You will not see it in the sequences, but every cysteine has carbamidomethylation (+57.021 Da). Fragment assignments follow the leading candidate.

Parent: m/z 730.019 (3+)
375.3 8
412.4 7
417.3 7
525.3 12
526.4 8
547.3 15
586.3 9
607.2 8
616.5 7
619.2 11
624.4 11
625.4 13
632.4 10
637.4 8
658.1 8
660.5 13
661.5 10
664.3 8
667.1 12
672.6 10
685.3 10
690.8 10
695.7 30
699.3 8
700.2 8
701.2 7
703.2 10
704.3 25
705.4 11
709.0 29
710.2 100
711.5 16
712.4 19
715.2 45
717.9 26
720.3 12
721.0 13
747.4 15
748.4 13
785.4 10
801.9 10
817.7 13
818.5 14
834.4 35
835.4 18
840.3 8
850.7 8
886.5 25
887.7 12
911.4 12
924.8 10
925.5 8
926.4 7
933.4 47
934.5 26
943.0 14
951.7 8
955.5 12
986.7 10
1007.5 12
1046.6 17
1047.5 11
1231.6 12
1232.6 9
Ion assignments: 417.3 (y3 +LER), 619.2 (y5 +MA), 632.4 (y10^2+), 801.9 (y13^2+ +EPI), 586.3 (b5), 715.2 (b6 +E), 925.5 (b8 +PI), 721.0 (b12^2+), 785.4 (b13^2+ +E), 850.7 (b14^2+ +M), 886.5 (b15^2+ +A), 943.0 (b16^2+ +L), 1007.5 (b17^2+ +E), 547.3 (b9-H2O^2+)
Candidates:
1) LNCVVEPIWEAEEMALER, 0.90
PTMs: only the fixed ones
Elemental formula: C95H150N24O31S2
Calculated monoisotopic mass: 2187.0340 Da
Cleavages seen: 9 of 17
Neutral mass: 2187.035 Da
Residues the ladder does not order: L1-V5, P7-I8, W9-E12

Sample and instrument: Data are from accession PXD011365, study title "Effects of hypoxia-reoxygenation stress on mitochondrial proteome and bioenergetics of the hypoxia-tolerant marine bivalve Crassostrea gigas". Origin (species): Magallana gigas. Conditions of this sample: material: gill mitochondria; extract: phosphoprotein-enriched mitochondrial proteins. The protease used was trypsin. Fragment masses are of low resolution, good to about 0.5 m/z.